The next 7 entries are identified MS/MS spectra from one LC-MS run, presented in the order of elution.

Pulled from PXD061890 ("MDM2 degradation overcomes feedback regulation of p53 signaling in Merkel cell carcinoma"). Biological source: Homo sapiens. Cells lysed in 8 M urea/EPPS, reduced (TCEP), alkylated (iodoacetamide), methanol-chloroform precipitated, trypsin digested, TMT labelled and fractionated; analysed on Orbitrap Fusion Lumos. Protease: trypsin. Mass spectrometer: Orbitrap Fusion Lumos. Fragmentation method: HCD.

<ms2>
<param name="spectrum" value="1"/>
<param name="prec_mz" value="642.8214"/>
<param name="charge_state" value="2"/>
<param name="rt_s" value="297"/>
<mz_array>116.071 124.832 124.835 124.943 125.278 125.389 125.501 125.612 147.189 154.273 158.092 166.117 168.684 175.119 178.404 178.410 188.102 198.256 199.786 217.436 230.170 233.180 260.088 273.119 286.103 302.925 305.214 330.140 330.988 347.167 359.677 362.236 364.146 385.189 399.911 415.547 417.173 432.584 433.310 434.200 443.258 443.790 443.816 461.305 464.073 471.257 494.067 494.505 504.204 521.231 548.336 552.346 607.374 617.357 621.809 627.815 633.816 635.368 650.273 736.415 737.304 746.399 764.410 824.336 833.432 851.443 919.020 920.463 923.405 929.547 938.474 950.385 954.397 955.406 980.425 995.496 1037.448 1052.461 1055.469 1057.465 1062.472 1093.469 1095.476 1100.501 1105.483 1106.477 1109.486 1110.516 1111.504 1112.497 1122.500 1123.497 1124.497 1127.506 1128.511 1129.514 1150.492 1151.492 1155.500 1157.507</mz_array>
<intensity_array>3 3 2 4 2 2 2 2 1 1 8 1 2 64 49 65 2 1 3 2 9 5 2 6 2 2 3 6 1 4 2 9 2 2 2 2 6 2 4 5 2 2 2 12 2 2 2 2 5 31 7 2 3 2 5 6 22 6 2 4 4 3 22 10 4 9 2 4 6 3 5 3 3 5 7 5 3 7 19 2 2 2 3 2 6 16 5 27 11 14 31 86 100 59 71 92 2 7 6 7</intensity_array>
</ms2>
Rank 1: [+304.2071]-GVSSESSGDR (firm)
Modified residues: a TMTpro tag on the N-terminus | Mass error: +0.3 ppm | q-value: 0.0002 | Species: Homo sapiens
Peaks accounted for: 158.09 is y1-NH3+, 175.12 is y1+, 260.09 is int SGD, 273.12 is y2-NH3+, 305.21 is tag ion, 330.14 is y3-NH3+, 347.17 is y3+, 362.24 is b1+, 417.17 is y4-NH3+, 433.31 is a2+, 434.20 is y4+, 461.31 is b2+, 504.20 is y5-NH3+, 521.23 is y5+, 548.34 is b3+, 607.37 is a4+, 617.36 is b4-H2O+, 633.82 is parent-H2O++, 635.37 is b4+, 650.27 is y6+, 736.42 is a5+, 737.30 is y7+, 746.40 is b5-H2O+, 764.41 is b5+, 824.34 is y8+, 833.43 is b6-H2O+, 851.44 is b6+, 920.46 is b7-H2O+, 923.41 is y9+, 938.47 is b7+, 995.50 is b8+, 1110.52 is b9+

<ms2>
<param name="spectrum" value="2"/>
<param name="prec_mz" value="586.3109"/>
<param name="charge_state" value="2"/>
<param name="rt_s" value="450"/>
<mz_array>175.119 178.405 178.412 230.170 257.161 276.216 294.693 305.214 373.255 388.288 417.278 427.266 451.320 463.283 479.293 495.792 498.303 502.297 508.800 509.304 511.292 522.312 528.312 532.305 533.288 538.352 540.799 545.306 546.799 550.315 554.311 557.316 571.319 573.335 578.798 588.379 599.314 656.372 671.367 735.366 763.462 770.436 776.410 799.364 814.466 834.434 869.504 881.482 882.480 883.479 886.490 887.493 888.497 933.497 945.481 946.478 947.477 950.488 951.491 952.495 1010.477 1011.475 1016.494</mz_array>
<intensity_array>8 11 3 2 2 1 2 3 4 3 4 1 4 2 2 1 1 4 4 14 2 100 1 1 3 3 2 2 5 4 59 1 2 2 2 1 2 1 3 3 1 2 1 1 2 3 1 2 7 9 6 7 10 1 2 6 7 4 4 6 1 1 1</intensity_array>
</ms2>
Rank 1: [+304.2071]-M[+15.9949]M[+15.9949]AEVVR (good)
Modified residues: a TMTpro tag on the N-terminus, oxidation on M1 and oxidation on M2 | Mass error: +0.9 ppm | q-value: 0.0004 | Species: Homo sapiens
Peaks accounted for: 175.12 is y1+, 257.16 is y2-NH3+, 305.21 is tag ion, 373.26 is y3+, 502.30 is y4+, 554.31 is parent-CH4SO++, 573.34 is y5+, 656.37 is y6-CH4SO+, 735.37 is b4-CH4SO+, 799.36 is b4+, 834.43 is b5-CH4SO+, 933.50 is b6-CH4SO+

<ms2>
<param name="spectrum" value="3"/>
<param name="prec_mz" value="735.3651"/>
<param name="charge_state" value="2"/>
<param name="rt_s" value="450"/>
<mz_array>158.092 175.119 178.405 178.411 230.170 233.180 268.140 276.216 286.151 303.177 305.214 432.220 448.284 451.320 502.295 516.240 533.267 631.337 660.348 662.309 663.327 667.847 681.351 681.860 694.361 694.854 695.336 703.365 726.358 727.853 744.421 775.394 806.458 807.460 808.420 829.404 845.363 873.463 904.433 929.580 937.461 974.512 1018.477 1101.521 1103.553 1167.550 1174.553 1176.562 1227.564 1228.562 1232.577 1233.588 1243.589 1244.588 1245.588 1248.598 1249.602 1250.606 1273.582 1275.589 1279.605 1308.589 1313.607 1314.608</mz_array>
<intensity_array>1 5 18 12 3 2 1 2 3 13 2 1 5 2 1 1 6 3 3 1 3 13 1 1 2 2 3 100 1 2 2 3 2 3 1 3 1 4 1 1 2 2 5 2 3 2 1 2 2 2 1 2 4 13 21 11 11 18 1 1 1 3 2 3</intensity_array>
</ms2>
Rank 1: [+304.2071]-M[+15.9949]NELETEQR (good)
Modified residues: a TMTpro tag on the N-terminus and oxidation on M1 | Mass error: +0.3 ppm | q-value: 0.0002 | Species: Homo sapiens
Peaks accounted for: 158.09 is y1-NH3+, 175.12 is y1+, 286.15 is y2-NH3+, 303.18 is y2+, 305.21 is tag ion, 432.22 is y3+, 502.30 is b2-CH4SO+, 516.24 is y4-NH3+, 533.27 is y4+, 631.34 is b3-CH4SO+, 662.31 is y5+, 695.34 is b3+, 703.37 is parent-CH4SO++, 726.36 is parent-H2O++, 744.42 is b4-CH4SO+, 775.39 is y6+, 808.42 is b4+, 873.46 is b5-CH4SO+, 904.43 is y7+, 937.46 is b5+, 974.51 is b6-CH4SO+, 1018.48 is y8+, 1103.55 is b7-CH4SO+, 1167.55 is b7+

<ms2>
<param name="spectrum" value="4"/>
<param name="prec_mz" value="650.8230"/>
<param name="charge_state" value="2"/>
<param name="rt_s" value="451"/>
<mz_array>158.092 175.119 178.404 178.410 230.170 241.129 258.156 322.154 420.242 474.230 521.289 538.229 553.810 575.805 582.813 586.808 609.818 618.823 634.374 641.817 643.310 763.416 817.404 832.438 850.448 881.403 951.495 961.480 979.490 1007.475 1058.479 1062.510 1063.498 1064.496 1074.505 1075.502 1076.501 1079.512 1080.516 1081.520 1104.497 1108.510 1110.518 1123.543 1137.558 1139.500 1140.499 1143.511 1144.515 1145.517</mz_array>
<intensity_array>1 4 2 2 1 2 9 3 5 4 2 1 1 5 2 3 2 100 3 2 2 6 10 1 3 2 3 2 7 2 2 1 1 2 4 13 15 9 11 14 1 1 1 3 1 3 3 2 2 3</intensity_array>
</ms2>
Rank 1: [+304.2071]-DTLESEM[+15.9949]R (firm)
Modified residues: a TMTpro tag on the N-terminus and oxidation on M7 | Mass error: +1.0 ppm | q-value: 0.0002 | Species: Homo sapiens
Peaks accounted for: 158.09 is y1-NH3+, 175.12 is y1+, 258.16 is y2-CH4SO+, 322.15 is y2+, 420.24 is b1+, 474.23 is y4-CH4SO+, 521.29 is b2+, 538.23 is y4+, 618.82 is parent-CH4SO++, 634.37 is b3+, 641.82 is parent-H2O++, 763.42 is b4+, 817.40 is y7-CH4SO+, 832.44 is b5-H2O+, 850.45 is b5+, 881.40 is y7+, 951.50 is a6+, 961.48 is b6-H2O+, 979.49 is b6+, 1108.51 is b7-H2O+

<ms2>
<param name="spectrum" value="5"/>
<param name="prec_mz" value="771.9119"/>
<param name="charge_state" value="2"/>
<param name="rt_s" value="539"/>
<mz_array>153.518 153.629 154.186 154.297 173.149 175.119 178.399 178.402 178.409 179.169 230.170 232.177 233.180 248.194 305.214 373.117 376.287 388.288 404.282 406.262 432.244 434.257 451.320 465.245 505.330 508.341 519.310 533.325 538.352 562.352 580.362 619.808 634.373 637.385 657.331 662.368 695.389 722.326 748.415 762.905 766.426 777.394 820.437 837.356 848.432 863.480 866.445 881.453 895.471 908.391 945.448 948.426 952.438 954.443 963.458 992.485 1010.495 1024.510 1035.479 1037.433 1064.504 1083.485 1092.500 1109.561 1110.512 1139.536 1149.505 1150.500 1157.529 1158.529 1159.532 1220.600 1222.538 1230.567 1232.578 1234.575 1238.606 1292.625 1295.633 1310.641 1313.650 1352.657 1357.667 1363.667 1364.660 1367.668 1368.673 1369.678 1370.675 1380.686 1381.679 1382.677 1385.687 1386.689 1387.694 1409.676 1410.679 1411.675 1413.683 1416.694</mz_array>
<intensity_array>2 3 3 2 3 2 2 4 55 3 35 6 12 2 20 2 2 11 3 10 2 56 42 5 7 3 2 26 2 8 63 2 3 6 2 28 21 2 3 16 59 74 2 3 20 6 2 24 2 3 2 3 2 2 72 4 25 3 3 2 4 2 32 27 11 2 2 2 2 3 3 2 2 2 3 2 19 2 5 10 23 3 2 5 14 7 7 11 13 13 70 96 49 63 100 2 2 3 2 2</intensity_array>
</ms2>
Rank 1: [+304.2071]-EVEDADEK[+304.2071] (firm)
Modified residues: a TMTpro tag on the N-terminus and a TMTpro tag on K8 | Mass error: +1.4 ppm | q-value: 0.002 | Species: Homo sapiens
Peaks accounted for: 305.21 is tag ion, 406.26 is a1+, 434.26 is b1+, 451.32 is y1+, 505.33 is a2+, 533.33 is b2+, 562.35 is y2-H2O+, 580.36 is y2+, 634.37 is a3+, 662.37 is b3+, 695.39 is y3+, 748.42 is y4-H2O+, 762.91 is parent-H2O++, 766.43 is y4+, 777.39 is b4+, 820.44 is a5+, 848.43 is b5+, 881.45 is y5+, 945.45 is b6-H2O+, 963.46 is b6+, 992.49 is y6-H2O+, 1010.50 is y6+, 1064.50 is a7+, 1092.50 is b7+, 1109.56 is y7+

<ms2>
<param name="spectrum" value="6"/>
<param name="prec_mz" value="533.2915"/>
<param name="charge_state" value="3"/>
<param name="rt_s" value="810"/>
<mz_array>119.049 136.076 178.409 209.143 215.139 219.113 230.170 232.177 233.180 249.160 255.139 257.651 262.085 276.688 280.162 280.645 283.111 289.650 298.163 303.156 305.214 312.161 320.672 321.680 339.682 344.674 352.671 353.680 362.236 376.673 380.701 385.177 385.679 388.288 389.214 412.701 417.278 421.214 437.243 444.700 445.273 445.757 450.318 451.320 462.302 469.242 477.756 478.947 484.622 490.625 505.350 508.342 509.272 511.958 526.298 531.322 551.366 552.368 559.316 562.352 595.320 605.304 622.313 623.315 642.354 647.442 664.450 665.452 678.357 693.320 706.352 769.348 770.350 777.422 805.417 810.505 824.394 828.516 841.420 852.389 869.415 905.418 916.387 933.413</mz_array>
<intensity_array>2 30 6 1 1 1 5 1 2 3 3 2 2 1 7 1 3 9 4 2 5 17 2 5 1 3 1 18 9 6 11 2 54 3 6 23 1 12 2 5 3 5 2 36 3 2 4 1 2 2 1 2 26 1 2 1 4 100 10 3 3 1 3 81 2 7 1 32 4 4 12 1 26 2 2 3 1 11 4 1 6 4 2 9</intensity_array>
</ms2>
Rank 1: [+304.2071]-GM[+15.9949]NM[+15.9949]YLTK[+304.2071] (firm)
Modified residues: a TMTpro tag on the N-terminus, oxidation on M2, oxidation on M4 and a TMTpro tag on K8 | Mass error: +1.6 ppm | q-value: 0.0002
Peaks accounted for: 136.08 is Y immonium, 215.14 is int LT, 262.09 is int M[+15.9949]N, 276.69 is y2++, 305.21 is tag ion, 362.24 is b1+, 445.27 is b2-CH4SO+, 451.32 is y1+, 509.27 is b2+, 511.96 is parent-CH4SO+++, 552.37 is y2+, 559.32 is b3-CH4SO+, 595.32 is a3+, 605.30 is b3-H2O+, 623.32 is b3+, 647.44 is y3-H2O+, 665.45 is y3+, 706.35 is b4-CH4SO+, 770.35 is b4+, 810.51 is y4-H2O+, 828.52 is y4+, 869.42 is b5-CH4SO+, 905.42 is a5+, 916.39 is b5-NH3+, 933.41 is b5+

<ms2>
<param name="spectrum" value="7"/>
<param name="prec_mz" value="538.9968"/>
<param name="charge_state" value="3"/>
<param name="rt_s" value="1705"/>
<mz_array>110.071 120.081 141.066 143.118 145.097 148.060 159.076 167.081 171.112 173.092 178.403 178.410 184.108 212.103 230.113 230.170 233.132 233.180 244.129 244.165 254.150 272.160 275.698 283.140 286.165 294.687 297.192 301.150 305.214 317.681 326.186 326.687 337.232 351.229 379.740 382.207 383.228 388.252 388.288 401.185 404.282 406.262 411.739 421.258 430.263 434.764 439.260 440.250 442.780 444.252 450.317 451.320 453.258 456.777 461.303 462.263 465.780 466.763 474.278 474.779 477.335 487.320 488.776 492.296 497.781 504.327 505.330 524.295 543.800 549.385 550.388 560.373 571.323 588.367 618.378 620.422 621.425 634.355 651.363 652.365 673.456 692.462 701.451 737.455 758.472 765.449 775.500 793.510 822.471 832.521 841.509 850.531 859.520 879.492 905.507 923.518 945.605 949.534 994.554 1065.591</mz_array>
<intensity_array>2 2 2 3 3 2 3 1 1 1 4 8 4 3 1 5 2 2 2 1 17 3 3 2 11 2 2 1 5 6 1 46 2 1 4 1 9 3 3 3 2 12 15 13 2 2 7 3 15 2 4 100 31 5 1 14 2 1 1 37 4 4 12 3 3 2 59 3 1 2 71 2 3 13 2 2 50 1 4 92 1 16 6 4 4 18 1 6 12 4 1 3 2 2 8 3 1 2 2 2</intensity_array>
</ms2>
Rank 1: [+304.2071]-TVM[+15.9949]LGTAAVK[+304.2071] (firm)
Modified residues: a TMTpro tag on the N-terminus, oxidation on M3 and a TMTpro tag on K10 | Mass error: +0.9 ppm | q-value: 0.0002 | Species: Homo sapiens
Peaks accounted for: 141.07 is int GT-H2O, 143.12 is int LG-CO, 145.10 is int TA-CO, 159.08 is int GT, 171.11 is int LG, 173.09 is int TA, 212.10 is int GTA-H2O, 230.11 is int GTA, 244.13 is int TAA, 254.15 is int LGT-H2O, 272.16 is int LGT, 275.70 is y2++, 301.15 is int GTAA, 305.21 is tag ion, 388.25 is y5-H2O++, 406.26 is b1+, 451.32 is y1+, 477.34 is a2+, 487.32 is b2-H2O+, 505.33 is b2+, 550.39 is y2+, 588.37 is b3-CH4SO+, 621.43 is y3+, 634.36 is b3-H2O+, 652.37 is b3+, 692.46 is y4+, 701.45 is b4-CH4SO+, 737.46 is a4+, 758.47 is b5-CH4SO+, 765.45 is b4+, 775.50 is y5-H2O+, 793.51 is y5+, 822.47 is b5+, 832.52 is y6-H2O+, 850.53 is y6+, 859.52 is b6-CH4SO+, 905.51 is b6-H2O+, 923.52 is b6+, 945.61 is y7-H2O+, 994.55 is b7+, 1065.59 is b8+